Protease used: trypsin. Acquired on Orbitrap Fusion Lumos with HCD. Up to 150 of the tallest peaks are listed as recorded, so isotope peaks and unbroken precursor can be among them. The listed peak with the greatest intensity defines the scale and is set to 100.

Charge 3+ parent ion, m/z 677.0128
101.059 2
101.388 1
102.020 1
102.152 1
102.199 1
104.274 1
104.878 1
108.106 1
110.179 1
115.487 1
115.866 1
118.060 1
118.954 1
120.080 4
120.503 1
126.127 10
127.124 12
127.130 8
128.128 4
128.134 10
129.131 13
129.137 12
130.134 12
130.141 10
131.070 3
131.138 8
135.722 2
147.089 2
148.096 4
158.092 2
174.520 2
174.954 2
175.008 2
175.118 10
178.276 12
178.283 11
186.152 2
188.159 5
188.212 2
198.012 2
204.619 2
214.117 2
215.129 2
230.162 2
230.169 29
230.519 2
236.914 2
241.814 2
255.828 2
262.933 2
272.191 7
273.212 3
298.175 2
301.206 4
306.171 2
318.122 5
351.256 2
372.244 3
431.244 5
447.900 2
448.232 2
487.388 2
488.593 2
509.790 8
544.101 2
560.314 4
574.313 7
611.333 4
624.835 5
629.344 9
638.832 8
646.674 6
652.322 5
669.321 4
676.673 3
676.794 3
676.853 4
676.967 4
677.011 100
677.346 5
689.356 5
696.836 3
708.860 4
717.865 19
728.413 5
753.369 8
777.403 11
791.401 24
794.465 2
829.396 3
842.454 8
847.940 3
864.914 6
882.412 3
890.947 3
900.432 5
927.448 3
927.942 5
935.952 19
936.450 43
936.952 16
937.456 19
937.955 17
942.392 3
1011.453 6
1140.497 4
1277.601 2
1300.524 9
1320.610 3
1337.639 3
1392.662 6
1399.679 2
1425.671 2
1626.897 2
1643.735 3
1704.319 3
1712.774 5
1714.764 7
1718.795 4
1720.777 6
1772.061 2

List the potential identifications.
[TMT6plex]-AAK[TMT6plex]C[Carbamidomethyl]EEETGFIC[Carbamidomethyl]R (confident, 99%)

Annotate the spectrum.
175.118 is y1+, 652.322 is y5+, 753.369 is y6+, 882.412 is y7+, 1011.453 is y8+, 1140.497 is y9+, 1300.524 is y10+, 829.396 is y11++, 864.914 is y12++, 301.206 is b1+, 372.244 is b2+, 509.790 is b5++, 574.313 is b6++, 638.832 is b7++, 689.356 is b8++, 717.865 is b9++, 791.401 is b10++, 847.940 is b11++, 158.092 is y1-NH3+, 318.122 is y2-NH3+, 708.860 is b9-H2O++, 273.212 is a1+, 677.011 is p+++, 120.080 is immonium F, 230.169 is intact tag, 126.127 is tag reporter, 127.124 is tag reporter, 127.130 is tag reporter, 128.128 is tag reporter, 128.134 is tag reporter, 129.131 is tag reporter, 129.137 is tag reporter, 130.134 is tag reporter, 130.141 is tag reporter, 131.138 is tag reporter, 677.346 is p+++ 13C

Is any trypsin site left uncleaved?
No cut occurred after K3, so the count is 1.

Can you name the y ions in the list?
y1, y5, y6, y7, y8, y9, y10, y11 and y12.

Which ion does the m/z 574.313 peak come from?
The ion b6++ accounts for m/z 574.313: the first 6 residues (AAKCEE), charge 2+.